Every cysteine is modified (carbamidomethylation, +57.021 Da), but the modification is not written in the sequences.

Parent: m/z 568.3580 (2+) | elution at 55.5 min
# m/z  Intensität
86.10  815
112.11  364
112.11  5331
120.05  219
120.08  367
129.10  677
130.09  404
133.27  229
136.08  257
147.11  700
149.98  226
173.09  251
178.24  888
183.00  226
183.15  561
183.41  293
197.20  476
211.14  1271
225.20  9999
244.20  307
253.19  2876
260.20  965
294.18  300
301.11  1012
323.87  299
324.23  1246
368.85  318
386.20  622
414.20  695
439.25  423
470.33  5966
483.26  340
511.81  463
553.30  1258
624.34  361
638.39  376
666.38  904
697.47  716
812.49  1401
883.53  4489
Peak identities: 147.11 = y1 | 260.20 = y2 | 470.33 = y4 | 697.47 = y6 | 812.49 = y7 | 883.53 = y8 | 253.19 = b2 | 324.23 = b3 | 439.25 = b4 | 553.30 = b5 | 666.38 = b6 | 129.10 = y1-H2O | 130.09 = y1-NH3 | 112.11 = a1 | 225.20 = a2 | 638.39 = a6 | 183.15 = int IP-CO | 211.14 = int IP | 301.11 = int ADN | 414.20 = int LADN | 86.10 = imm L/I
Top hit: [+26.0157]-LLADNIPLIK, highly likely, 90%
Modified residues: an acetaldehyde adduct on the N-terminus
Error: +0.2 ppm
Neutral mass: 1134.701 Da

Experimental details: The sample material stems from Prevotella intermedia ATCC 25611 = DSM 20706. The sample: strain: ATCC 25611; medium: brain-heart infusion and tryptic soy broth with hemin, vitamin K and cysteine; time: 24 h growth. For digestion, trypsin was used. MS/MS acquired on Orbitrap Fusion Lumos.